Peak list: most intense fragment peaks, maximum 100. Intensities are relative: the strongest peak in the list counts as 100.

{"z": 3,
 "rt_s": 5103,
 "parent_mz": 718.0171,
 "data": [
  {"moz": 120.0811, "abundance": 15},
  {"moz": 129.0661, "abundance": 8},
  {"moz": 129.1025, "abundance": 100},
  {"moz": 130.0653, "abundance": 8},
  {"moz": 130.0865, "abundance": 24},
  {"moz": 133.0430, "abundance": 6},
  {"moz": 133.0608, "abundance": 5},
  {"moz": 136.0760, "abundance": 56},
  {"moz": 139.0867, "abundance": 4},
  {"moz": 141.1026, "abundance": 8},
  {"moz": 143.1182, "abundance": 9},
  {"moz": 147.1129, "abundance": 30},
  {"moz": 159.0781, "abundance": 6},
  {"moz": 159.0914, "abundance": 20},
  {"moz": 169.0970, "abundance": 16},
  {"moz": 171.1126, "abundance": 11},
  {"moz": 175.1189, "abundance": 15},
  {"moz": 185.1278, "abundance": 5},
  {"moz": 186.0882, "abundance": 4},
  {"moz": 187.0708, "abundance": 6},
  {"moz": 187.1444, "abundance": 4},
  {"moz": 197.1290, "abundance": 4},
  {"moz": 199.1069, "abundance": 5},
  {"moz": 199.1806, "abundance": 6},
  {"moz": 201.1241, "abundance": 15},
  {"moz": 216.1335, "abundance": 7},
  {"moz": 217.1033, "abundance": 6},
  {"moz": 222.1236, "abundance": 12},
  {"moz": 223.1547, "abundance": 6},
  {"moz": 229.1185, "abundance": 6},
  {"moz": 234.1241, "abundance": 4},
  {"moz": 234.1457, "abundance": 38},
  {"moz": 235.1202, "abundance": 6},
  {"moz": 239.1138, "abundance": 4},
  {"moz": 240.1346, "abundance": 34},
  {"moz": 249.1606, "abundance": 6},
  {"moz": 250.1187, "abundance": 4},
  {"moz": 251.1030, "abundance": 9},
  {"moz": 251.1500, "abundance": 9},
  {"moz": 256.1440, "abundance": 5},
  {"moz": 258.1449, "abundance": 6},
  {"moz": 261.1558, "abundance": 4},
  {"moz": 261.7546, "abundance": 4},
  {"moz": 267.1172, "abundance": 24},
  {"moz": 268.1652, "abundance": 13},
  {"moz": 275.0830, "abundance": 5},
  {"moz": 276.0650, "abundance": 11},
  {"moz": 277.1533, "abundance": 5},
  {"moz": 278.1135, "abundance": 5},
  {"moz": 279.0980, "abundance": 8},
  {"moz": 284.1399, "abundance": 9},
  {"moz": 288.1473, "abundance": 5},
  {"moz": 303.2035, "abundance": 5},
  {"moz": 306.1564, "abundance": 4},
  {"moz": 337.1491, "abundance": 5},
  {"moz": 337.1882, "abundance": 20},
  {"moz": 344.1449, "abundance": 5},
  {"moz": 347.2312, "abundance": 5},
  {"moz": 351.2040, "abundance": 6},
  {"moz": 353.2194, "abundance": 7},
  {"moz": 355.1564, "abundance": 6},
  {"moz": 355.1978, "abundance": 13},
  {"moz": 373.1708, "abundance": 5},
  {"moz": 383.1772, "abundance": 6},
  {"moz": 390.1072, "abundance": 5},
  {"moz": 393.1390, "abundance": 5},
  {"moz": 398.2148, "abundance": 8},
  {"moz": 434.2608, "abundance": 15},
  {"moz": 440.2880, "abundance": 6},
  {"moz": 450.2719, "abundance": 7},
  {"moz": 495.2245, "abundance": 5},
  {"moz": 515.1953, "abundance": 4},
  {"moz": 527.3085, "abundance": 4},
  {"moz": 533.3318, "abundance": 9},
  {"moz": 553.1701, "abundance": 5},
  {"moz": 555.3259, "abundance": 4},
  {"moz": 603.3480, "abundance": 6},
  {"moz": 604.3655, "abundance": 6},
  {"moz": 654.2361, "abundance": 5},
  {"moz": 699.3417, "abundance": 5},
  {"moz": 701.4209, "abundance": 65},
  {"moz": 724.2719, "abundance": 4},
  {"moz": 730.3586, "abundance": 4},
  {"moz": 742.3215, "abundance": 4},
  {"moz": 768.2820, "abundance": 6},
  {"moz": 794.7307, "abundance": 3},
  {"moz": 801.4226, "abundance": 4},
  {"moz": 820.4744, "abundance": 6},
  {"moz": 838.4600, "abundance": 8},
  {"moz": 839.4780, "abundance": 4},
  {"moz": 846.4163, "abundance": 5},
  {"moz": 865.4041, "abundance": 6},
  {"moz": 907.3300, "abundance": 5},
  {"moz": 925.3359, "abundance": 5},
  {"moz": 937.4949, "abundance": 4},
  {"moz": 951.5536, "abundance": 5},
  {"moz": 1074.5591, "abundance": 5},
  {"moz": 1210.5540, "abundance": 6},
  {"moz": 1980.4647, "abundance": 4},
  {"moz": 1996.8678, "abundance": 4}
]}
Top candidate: EKDC[Carbamidomethyl]NYDYLLHPAVSISK
P(correct): 0.99
Modified residues: carbamidomethylation on C4; Precursor error: -0.5 ppm; Bonds covered: 11 of 17; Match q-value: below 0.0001; Taxon: Proteus mirabilis; Residues the ladder does not order: E1-K2, C4-D7, Y8-L9, L10-H11
Labelled peaks:
ion	m/z
y1-H2O	129.1025
y1-NH3	130.0865
immonium C(cam)	133.0430
immonium Y	136.0760
y1	147.1129
y2-H2O	216.1335
y2	234.1457
b2-H2O	240.1346
b2	258.1449
int PAV	268.1652
int HPA	306.1564
y3	347.2312
b3-H2O	355.1564
int PAVS	355.1978
b3	373.1708
int DC[Carbamidomethyl]N	390.1072
int NYD	393.1390
y4	434.2608
b4-H2O	515.1953
y5	533.3318
int DC[Carbamidomethyl]NY	553.1701
y6	604.3655
y7	701.4209
y14-H2O^2+	801.4226
y8-H2O	820.4744
b7-H2O	907.3300
b7	925.3359
y9	951.5536

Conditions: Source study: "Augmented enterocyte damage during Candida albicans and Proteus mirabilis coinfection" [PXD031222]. Species in the dataset: Candida albicans and Proteus mirabilis HI4320. Digested with trypsin. Instrument: Q Exactive HF.